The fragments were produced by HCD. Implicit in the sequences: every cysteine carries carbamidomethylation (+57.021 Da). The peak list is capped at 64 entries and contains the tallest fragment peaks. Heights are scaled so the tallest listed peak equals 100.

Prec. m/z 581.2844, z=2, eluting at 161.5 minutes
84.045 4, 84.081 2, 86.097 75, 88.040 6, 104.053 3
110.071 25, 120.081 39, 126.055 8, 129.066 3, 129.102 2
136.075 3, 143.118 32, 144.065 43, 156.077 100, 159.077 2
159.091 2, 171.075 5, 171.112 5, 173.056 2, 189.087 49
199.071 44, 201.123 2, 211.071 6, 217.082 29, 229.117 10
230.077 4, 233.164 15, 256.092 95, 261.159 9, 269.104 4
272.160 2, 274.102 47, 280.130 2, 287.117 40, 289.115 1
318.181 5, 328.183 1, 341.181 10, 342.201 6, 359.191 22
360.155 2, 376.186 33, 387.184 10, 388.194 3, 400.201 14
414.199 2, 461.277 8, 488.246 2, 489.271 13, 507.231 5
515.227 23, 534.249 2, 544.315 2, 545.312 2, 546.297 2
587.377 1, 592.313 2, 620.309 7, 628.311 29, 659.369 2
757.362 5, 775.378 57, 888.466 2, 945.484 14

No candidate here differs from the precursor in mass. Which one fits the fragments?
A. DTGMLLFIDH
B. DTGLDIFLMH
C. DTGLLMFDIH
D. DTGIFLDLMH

D, which is DTGIFLDLMH. Count of matched b and y ions: 5 for A, 10 for B, 8 for C and 12 for D.

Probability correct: 0.99
Ion assignments: 86.10 is imm(L/I), 88.04 is a1, 104.05 is imm(M), 110.07 is imm(H), 120.08 is imm(F), 143.12 is int(GI-CO), 156.08 is y1, 159.08 is int(TG), 171.11 is int(GI), 189.09 is a2, 199.07 is b2-H2O, 201.12 is int(LD-CO), 217.08 is b2, 229.12 is int(LD), 233.16 is int(IF-CO), 256.09 is b3-H2O, 261.16 is int(IF), 269.10 is y2-H2O, 272.16 is int(TGI), 274.10 is b3, 287.12 is y2, 318.18 is int(GIF), 342.20 is int(LDL), 359.19 is a4, 360.16 is int(DLM), 376.19 is int(FLD), 387.18 is b4, 388.19 is y6^2, 400.20 is y3, 489.27 is int(IFLD), 515.23 is y4, 628.31 is y5, 757.36 is y6-H2O, 775.38 is y6, 888.47 is y7, 945.48 is y8